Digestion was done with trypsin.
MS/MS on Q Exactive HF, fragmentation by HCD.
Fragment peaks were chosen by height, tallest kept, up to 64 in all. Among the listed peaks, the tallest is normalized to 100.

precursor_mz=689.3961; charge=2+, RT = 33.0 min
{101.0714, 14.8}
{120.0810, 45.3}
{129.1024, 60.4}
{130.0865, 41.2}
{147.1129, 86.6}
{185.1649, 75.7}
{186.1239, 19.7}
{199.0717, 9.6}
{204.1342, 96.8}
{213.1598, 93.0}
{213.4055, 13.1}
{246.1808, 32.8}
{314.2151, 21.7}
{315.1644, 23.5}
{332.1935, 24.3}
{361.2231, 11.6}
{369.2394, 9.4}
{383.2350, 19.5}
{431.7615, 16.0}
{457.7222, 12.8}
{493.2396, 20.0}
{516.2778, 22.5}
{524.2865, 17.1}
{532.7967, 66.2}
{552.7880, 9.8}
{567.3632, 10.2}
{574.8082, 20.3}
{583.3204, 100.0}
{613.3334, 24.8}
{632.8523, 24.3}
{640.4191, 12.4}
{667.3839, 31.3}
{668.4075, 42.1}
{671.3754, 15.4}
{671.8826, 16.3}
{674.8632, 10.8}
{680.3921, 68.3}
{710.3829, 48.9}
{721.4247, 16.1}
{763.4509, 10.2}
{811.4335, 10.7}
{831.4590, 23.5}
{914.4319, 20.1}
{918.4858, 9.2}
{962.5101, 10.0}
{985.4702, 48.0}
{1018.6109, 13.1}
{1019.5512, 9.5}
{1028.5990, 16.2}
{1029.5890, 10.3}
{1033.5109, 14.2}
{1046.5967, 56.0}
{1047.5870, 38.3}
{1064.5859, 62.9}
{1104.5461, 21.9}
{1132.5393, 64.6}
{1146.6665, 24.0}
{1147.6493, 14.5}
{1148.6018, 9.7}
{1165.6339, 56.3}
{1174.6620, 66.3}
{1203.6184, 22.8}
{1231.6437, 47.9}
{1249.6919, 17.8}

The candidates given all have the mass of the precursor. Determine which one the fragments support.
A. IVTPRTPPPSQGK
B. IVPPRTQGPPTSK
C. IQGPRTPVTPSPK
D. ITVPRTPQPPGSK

Option A: IVTPRTPPPSQGK.

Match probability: 99%
Annotated peaks: 147.1129 is y1; 204.1342 is y2; 332.1935 is y3; 516.2778 is y5; 613.3334 is y6; 710.3829 is y7; 811.4335 is y8; 1064.5859 is y10; 532.7967 is y10++; 1165.6339 is y11; 583.3204 is y11++; 632.8523 is y12++; 213.1598 is b2; 567.3632 is b5; 668.4075 is b6; 383.2350 is b7++; 431.7615 is b8++; 1046.5967 is b10; 1174.6620 is b11; 129.1024 is y1-H2O; 130.0865 is y1-NH3; 186.1239 is y2-H2O; 315.1644 is y3-NH3; 524.2865 is y10-NH3++; 1148.6018 is y11-NH3; 574.8082 is y11-NH3++; 1028.5990 is b10-H2O; 185.1649 is a2; 640.4191 is a6; 1018.6109 is a10; 1146.6665 is a11; 680.3921 is p-H2O++; 101.0714 is imm. Q